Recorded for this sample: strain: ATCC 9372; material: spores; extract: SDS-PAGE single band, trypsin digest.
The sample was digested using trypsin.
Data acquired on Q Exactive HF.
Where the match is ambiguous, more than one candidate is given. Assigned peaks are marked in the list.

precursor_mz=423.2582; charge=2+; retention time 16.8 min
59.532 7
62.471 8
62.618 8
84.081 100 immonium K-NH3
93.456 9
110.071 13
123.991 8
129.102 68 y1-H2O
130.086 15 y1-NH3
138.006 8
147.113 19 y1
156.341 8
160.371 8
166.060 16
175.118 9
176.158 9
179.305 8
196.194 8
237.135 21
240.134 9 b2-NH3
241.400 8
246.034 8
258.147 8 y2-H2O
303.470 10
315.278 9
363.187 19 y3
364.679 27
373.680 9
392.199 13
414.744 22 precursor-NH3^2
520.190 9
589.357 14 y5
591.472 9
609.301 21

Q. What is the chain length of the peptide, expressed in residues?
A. The peptide has 7 residues.

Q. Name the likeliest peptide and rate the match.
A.
1) KQLLSEK (90%)

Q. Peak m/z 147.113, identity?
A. The identity of the m/z 147.113 peak is y1: the last residue (K), charge 1+.

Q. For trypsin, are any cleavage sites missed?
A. 1: after K1.

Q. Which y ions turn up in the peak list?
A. y1, y3 and y5.